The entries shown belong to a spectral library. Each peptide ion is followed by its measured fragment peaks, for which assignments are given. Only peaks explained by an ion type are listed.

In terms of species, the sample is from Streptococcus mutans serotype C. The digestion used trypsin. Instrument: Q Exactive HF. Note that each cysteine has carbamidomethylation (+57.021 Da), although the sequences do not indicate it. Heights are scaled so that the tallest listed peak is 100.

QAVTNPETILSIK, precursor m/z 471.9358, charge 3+
674.44: 100 "y_6"; 460.31: 55 "y_4"; 147.11: 54 "y_1"
514.26: 53 "b_5"; 129.10: 51 "y_1-H2O"; 496.25: 50 "b_5-H2O"
347.23: 46 "y_3"; 130.09: 32 "y_1-NH3"; 785.47: 31 "y_7-H2O"
227.10: 30 "int(PE)"; 187.14: 28 "int(TI-CO)"; 299.17: 28 "b_3"
497.24: 28 "b_5-NH3"; 199.11: 27 "int(PE-CO)"; 441.77: 27 "y_8-H2O^2"
573.39: 27 "y_5"; 215.14: 26 "int(TI)"; 182.09: 21 "b_2-H2O"
260.20: 20 "y_2"; 282.14: 18 "b_3-NH3"; 200.10: 18 "b_2"
143.12: 18 "int(AV-CO)"; 281.16: 17 "b_3-H2O"; 201.12: 17 "int(VT)"
882.52: 16 "y_8-H2O"; 803.49: 16 "y_7"; 102.05: 16 "immonium E"
216.10: 15 "int(TN)"; 173.13: 14 "int(VT-CO)"; 101.07: 14 "a_1"
382.21: 14 "b_4-H2O"; 450.77: 14 "y_8^2"; 328.22: 12 "int(TIL)"
183.11: 12 "int(VT-H2O)"; 415.25: 11 "int(TILS)"; 383.19: 11 "b_4-NH3"
172.11: 10 "a_2"; 171.11: 10 "int(AV)"; 656.43: 9 "y_6-H2O"
400.22: 8 "b_4"; 183.08: 7 "b_2-NH3"
Match confidence: firm

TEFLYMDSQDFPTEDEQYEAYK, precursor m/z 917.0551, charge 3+
1372.59: 100 "y_11"; 231.10: 76 "b_2"; 378.16: 72 "b_3"
1275.53: 42 "y_10"; 1045.44: 36 "y_8"; 203.10: 33 "a_2"
1174.49: 30 "y_9"; 686.80: 27 "y_11^2"; 1354.57: 26 "y_11-H2O"
673.32: 25 "y_5"; 381.21: 25 "y_3"; 491.25: 24 "b_4"
930.42: 22 "y_7"; 310.18: 21 "y_2"; 331.12: 21 "int(DSQ)"
510.26: 20 "y_4"; 446.15: 18 "int(DSQD)"; 443.18: 17 "int(PTED)"
801.38: 15 "y_6"; 654.31: 15 "b_5"; 261.16: 14 "int(FL)"
636.30: 12 "b_5-H2O"; 700.28: 12 "int(PTEDEQ)"; 233.16: 12 "int(FL-CO)"
199.11: 12 "int(PT)"; 410.13: 10 "int(YMD)"; 572.22: 10 "int(PTEDE)"
1230.50: 9 "b_10"; 216.10: 9 "int(SQ)"; 785.35: 9 "b_6"
1519.66: 9 "y_12"; 424.22: 8 "int(FLY)"; 244.09: 8 "int(QD)"
463.26: 8 "a_4"; 473.24: 8 "b_4-H2O"; 267.12: 8 "int(YM-CO)"
1156.48: 8 "y_9-H2O"; 310.14: 8 "int(PTE-H2O)"; 364.15: 8 "int(YEA)"
1634.70: 7 "y_13"; 235.11: 7 "int(AY)"; 900.38: 7 "b_7"
767.34: 7 "b_6-H2O"; 784.35: 7 "y_6-NH3"; 295.11: 6 "int(YM)"
1257.52: 6 "y_10-H2O"; 373.14: 6 "int(DEQ)"; 912.41: 6 "y_7-H2O"
523.22: 6 "y_8^2"; 277.15: 6 "int(LY)"; 293.11: 6 "int(YE)"
360.15: 5 "b_3-H2O"; 247.07: 5 "int(MD)"; 328.15: 5 "int(PTE)"
313.11: 5 "int(DSQ-H2O)"
Match confidence: firm

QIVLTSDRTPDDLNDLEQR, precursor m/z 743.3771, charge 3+
993.99: 100 "y_17^2"; 887.91: 88 "y_15^2"; 214.16: 85 "a_2"
944.45: 70 "y_16^2"; 545.30: 51 "y_4"; 887.47: 48 "y_7"
224.14: 45 "b_2-H2O"; 303.18: 42 "y_2"; 837.39: 37 "y_14^2"
1002.48: 35 "y_8"; 1214.56: 33 "y_10"; 242.15: 31 "b_2"
175.12: 27 "y_1"; 774.37: 27 "y_6"; 323.21: 21 "b_3-H2O"
736.36: 16 "y_12^2"; 737.70: 14 "precursor-NH3^3"; 985.47: 13 "y_8-NH3"
1315.62: 12 "y_11"; 324.19: 10 "b_3-NH3"
Match confidence: firm

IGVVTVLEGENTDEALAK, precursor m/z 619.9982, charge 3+
861.43: 100 "y_8"; 1047.49: 96 "y_10"; 452.29: 87 "b_5-H2O"
646.34: 79 "y_6"; 270.18: 77 "b_3"; 218.15: 70 "y_2"
747.39: 68 "y_7"; 531.31: 60 "y_5"; 201.12: 58 "y_2-NH3"
402.27: 54 "y_4"; 551.35: 50 "b_6-H2O"; 129.10: 44 "y_1-H2O"
243.13: 44 "int(LE)"; 171.11: 44 "b_2"; 1030.47: 43 "y_10-NH3"
331.23: 41 "y_3"; 147.11: 41 "y_1"; 470.30: 40 "b_5"
844.41: 38 "y_8-NH3"; 569.36: 37 "b_6"; 1176.53: 37 "y_11"
282.18: 36 "int(VVT-H2O)"; 215.14: 35 "int(LE-CO)"; 187.07: 35 "int(EG)"
316.11: 34 "int(EGE)"; 1029.48: 32 "y_10-H2O"; 1158.53: 29 "y_11-H2O"
1159.51: 28 "y_11-NH3"; 185.16: 27 "int(VL-CO)"; 843.42: 26 "y_8-H2O"
341.25: 25 "a_4"; 213.16: 24 "int(VL)"; 369.25: 24 "b_4"
357.21: 22 "int(GVVT)"; 159.08: 22 "int(EG-CO)"; 130.09: 21 "y_1-NH3"
990.47: 19 "y_9"; 256.16: 19 "int(GVV)"; 300.19: 17 "int(VVT)"
1289.62: 17 "y_12"; 314.21: 17 "y_3-NH3"; 300.15: 15 "int(LEG)"
169.06: 14 "int(EG-H2O)"; 422.71: 14 "y_8-NH3^2"; 143.12: 13 "a_2"
298.10: 13 "int(EGE-H2O)"
Match confidence: firm

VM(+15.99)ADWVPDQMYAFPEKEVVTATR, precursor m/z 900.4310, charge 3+
1129.62: 100 "y_10"; 1276.70: 46 "y_11"; 991.49: 44 "y_17^2"
247.11: 31 "b_2"; 1510.80: 30 "y_13"; 1347.71: 29 "y_12"
341.14: 26 "int(PDQ)"; 373.15: 21 "int(ADW)"; 1981.96: 20 "y_17"
318.15: 10 "b_3"; 433.18: 9 "b_4"; 1041.01: 9 "y_18^2"
334.11: 8 "int(M(+15.99)AD)"; 1641.85: 7 "y_14"; 646.39: 7 "y_6"
706.29: 6 "int(PDQMYA)"; 718.33: 6 "b_6"; 635.25: 6 "int(PDQMY)"
448.25: 5 "y_4"; 619.25: 5 "b_5"; 213.09: 5 "int(PD)"
219.08: 5 "int(M(+15.99)A)"; 302.11: 5 "int(DW)"
Match confidence: firm